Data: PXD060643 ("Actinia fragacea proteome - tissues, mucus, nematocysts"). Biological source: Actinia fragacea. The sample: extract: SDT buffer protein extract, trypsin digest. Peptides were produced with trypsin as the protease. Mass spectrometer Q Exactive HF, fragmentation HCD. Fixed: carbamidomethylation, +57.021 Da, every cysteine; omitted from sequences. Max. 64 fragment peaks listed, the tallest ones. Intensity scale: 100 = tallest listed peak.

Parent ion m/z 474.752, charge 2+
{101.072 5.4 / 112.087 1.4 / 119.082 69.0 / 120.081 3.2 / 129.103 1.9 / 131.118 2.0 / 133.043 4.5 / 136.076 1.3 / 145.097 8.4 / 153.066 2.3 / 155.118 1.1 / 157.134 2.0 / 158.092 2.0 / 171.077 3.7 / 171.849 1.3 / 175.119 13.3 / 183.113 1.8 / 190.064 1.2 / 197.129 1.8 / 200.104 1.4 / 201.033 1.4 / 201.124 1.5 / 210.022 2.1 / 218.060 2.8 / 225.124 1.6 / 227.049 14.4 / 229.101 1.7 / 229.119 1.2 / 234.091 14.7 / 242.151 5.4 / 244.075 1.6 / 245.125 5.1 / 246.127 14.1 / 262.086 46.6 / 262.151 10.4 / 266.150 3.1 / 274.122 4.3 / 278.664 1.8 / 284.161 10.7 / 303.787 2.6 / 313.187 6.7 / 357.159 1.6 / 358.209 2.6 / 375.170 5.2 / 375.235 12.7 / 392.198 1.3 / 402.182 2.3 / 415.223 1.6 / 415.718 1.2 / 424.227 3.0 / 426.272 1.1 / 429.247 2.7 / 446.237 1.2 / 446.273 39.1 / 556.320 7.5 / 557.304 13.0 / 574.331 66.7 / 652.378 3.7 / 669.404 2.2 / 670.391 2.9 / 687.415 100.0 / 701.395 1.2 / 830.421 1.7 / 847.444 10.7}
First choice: TCLQALSR, probability 99%
PTMs: only the fixed ones; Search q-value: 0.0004; From protein: Myophilin-like isoform X1 (LOC116302598, A0A6P8IMJ4); Measured neutral mass: 947.489 Da; Peptide ends: one end was not made by the enzyme
Fragment assignments:
{101.072 5.4 <immonium Q> / 112.087 1.4 <immonium R-NH3> / 119.082 69.0 <?> / 120.081 3.2 <?> / 129.103 1.9 <?> / 131.118 2.0 <?> / 133.043 4.5 <immonium C(cam)> / 136.076 1.3 <?> / 145.097 8.4 <?> / 153.066 2.3 <?> / 155.118 1.1 <?> / 157.134 2.0 <?> / 158.092 2.0 <y1-NH3> / 171.077 3.7 <?> / 171.849 1.3 <?> / 175.119 13.3 <y1> / 183.113 1.8 <internal-LS-H2O> / 190.064 1.2 <?> / 197.129 1.8 <?> / 200.104 1.4 <internal-QA> / 201.033 1.4 <?> / 201.124 1.5 <internal-LS> / 210.022 2.1 <?> / 218.060 2.8 <?> / 225.124 1.6 <?> / 227.049 14.4 <?> / 229.101 1.7 <?> / 229.119 1.2 <?> / 234.091 14.7 <a2> / 242.151 5.4 <internal-LQ> / 244.075 1.6 <b2-H2O> / 245.125 5.1 <y2-NH3> / 246.127 14.1 <internal-CL-CO> / 262.086 46.6 <b2> / 262.151 10.4 <y2> / 266.150 3.1 <?> / 274.122 4.3 <internal-CL> / 278.664 1.8 <y5-H2O++> / 284.161 10.7 <?> / 303.787 2.6 <?> / 313.187 6.7 <internal-LQA> / 357.159 1.6 <b3-H2O> / 358.209 2.6 <y3-NH3> / 375.170 5.2 <b3> / 375.235 12.7 <y3> / 392.198 1.3 <?> / 402.182 2.3 <internal-CLQ> / 415.223 1.6 <y7-H2O++> / 415.718 1.2 <y7-NH3++> / 424.227 3.0 <y7++> / 426.272 1.1 <internal-LQAL> / 429.247 2.7 <y4-NH3> / 446.237 1.2 <?> / 446.273 39.1 <y4> / 556.320 7.5 <y5-H2O> / 557.304 13.0 <y5-NH3> / 574.331 66.7 <y5> / 652.378 3.7 <?> / 669.404 2.2 <y6-H2O> / 670.391 2.9 <y6-NH3> / 687.415 100.0 <y6> / 701.395 1.2 <?> / 830.421 1.7 <y7-NH3> / 847.444 10.7 <y7>}